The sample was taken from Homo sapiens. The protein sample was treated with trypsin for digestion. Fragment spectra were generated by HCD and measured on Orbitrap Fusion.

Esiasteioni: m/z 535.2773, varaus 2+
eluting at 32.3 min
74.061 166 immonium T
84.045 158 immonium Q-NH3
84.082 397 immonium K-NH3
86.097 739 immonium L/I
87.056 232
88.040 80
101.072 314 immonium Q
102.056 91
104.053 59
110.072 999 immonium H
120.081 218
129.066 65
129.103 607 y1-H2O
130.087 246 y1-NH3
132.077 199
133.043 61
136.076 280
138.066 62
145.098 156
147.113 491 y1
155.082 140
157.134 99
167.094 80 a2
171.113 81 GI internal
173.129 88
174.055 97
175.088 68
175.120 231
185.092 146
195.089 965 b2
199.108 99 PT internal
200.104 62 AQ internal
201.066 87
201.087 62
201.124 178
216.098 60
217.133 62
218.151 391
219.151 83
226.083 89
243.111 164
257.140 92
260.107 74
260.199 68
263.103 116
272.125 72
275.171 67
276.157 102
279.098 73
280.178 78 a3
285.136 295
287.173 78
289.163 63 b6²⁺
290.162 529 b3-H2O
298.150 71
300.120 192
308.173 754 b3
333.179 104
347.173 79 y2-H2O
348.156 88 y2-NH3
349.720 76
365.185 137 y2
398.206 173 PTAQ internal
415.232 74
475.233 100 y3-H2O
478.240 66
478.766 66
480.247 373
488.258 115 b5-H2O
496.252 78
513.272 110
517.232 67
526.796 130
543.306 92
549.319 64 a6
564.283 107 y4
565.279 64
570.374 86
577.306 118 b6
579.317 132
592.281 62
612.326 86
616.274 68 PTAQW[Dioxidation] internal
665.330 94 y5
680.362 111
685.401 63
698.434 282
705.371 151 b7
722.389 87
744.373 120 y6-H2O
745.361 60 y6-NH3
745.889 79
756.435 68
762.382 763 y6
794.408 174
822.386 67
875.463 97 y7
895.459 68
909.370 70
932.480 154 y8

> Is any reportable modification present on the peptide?
Yes, it bears dioxidation on W8.

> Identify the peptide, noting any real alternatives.
HGIPTAQW[Dioxidation]K
Confidence: 0.90
Close rivals: none

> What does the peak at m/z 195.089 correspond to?
m/z: 195.089 | Ion: b2 | Description: the first 2 residues (HG), charge 1+

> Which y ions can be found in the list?
y1, y2, y4, y5, y6, y7 and y8.

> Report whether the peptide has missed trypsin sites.
Zero.

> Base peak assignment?
Assignment for m/z 110.072: immonium H, i.e. the immonium ion of histidine.